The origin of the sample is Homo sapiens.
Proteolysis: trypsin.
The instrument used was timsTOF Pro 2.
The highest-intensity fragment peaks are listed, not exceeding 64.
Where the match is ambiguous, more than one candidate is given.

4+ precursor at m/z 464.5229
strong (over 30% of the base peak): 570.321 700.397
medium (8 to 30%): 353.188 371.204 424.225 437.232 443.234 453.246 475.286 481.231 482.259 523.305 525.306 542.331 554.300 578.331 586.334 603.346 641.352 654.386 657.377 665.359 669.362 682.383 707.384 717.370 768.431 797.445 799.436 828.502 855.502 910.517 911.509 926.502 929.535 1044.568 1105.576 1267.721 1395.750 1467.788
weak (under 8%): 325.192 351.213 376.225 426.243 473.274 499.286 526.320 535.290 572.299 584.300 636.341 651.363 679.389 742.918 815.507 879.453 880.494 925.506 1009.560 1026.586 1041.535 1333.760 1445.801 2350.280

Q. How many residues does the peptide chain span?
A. The peptide has 16 residues.

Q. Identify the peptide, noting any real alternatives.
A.
* KEIQALKDTKPQVQTK - 99%

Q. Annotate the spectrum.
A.
- 376.225: y3
- 453.246: internal-PQVQ
- 473.274: internal-KDTK
- 475.286: y4
- 482.259: b4-NH3
- 499.286: b4
- 542.331: a5
- 570.321: b5
- 578.331: b10++
- 603.346: y5
- 682.383: y6-H2O
- 700.397: y6
- 742.918: y13++
- 828.502: y7
- 929.535: y8
- 1009.560: b9-H2O
- 1044.568: y9
- 1267.721: y11-H2O
- 1467.788: y13-NH3

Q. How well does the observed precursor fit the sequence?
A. Calculated m/z 464.5216 implies an error of +2.7 ppm.

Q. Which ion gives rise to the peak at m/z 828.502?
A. Peak m/z 828.502 -> y7: the last 7 residues (KPQVQTK), charge 1+.